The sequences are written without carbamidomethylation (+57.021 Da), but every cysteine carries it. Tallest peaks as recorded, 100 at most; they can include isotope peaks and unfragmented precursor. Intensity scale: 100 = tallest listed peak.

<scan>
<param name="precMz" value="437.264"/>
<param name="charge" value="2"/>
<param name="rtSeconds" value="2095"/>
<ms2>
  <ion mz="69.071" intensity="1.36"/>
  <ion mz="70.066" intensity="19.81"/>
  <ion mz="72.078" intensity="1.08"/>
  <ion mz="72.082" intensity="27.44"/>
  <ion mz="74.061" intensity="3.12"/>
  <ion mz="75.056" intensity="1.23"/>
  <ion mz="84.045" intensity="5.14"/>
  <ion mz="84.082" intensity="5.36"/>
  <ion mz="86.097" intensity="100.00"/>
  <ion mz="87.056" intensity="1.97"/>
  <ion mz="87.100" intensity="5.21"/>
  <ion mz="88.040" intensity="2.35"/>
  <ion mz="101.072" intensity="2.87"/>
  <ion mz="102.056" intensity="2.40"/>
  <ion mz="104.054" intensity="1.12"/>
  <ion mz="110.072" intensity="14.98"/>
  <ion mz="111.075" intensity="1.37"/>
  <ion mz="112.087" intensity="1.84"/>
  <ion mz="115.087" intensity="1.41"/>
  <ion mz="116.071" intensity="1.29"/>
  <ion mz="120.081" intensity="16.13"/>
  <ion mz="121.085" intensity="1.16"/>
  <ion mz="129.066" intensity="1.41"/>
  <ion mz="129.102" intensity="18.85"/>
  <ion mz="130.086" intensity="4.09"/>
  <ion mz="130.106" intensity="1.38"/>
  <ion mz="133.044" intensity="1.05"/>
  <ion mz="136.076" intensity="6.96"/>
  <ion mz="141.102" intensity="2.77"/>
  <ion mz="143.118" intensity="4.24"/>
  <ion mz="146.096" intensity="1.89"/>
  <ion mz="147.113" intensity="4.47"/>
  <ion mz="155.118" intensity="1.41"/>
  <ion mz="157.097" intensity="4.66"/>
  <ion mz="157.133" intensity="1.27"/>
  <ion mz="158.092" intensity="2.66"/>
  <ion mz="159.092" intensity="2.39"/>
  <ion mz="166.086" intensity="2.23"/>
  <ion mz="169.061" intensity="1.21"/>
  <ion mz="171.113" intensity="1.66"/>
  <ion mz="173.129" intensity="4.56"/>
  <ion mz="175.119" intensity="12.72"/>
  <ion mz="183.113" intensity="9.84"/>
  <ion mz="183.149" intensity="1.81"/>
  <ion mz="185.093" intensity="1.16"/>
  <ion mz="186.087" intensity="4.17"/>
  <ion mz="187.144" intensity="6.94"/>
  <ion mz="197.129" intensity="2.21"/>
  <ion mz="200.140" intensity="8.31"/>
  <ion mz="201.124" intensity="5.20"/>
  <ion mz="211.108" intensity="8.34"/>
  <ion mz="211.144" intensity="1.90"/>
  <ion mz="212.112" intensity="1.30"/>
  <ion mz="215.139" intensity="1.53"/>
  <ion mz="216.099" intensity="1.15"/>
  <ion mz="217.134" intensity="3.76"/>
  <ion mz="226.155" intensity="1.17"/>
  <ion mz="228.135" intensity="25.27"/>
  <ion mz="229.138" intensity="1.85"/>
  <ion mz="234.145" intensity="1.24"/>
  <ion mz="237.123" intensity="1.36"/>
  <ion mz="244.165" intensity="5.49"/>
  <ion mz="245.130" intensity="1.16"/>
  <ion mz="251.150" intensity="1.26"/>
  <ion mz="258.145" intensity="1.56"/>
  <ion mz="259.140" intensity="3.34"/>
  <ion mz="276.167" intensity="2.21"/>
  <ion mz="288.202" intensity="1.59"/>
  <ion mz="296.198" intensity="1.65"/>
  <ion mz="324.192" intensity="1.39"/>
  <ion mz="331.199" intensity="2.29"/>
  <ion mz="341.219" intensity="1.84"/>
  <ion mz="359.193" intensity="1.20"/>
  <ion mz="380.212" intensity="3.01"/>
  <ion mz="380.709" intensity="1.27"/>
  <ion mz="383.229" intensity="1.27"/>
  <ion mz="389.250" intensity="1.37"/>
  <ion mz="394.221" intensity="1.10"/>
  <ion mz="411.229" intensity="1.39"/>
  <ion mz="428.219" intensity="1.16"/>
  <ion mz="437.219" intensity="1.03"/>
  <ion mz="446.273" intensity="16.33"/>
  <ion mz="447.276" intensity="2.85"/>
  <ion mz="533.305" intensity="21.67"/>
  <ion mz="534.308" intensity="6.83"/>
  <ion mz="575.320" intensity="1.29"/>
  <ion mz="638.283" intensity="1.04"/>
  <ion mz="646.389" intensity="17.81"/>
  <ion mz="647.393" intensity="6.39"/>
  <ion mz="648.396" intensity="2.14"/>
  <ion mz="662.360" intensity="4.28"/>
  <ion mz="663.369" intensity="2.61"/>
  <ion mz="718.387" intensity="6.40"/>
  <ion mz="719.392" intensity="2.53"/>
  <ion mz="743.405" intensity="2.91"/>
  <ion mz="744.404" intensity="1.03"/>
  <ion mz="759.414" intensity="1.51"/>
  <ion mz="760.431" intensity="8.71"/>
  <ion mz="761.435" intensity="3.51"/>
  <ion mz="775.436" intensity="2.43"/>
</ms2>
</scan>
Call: LNLSGLTR [0.99]
Mods: none
Chemical formula: C37H68N12O12
Monoisotopic mass: 872.5080 Da
Intensity explained: 58%
Bonds covered: 7 of 7
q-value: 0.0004
Neutral mass: 872.513 Da
Residues the ladder does not order: none
Peak annotations:
y1+ +R: 175.12
y2+ +T: 276.17
y3+ +L: 389.25
y4+ +G: 446.27
y5+ +S: 533.31
y6+ +L: 646.39
y7+ +N: 760.43
b2+ +LN: 228.14
b3+ +L: 341.22
y1-NH3+: 158.09
y2-NH3+: 259.14
y7-NH3+: 743.41
b2-NH3+: 211.11
b3-NH3+: 324.19
a2+: 200.14
internal GL-CO: 143.12
internal GL: 171.11
internal LS-CO: 173.13
internal LS-H2O: 183.11
internal LT-CO: 187.14
internal LT-H2O: 197.13
internal LS: 201.12
internal LT: 215.14
internal LSG: 258.15
internal SGLT: 359.19
Imm-T: 74.06
Imm-L/I: 86.10
Imm-N: 87.06
Imm-R-NH3: 112.09
Imm-L/I M+1: 87.10
b2-NH3+ M+1: 212.11
b2+ M+1: 229.14
y4+ M+1: 447.28
y5+ M+1: 534.31
y6+ M+1: 647.39
y6+ M+2: 648.40
y7-NH3+ M+1: 744.40
y7+ M+1: 761.44

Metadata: The proteins were cleaved with trypsin. Fragment ions were generated by HCD.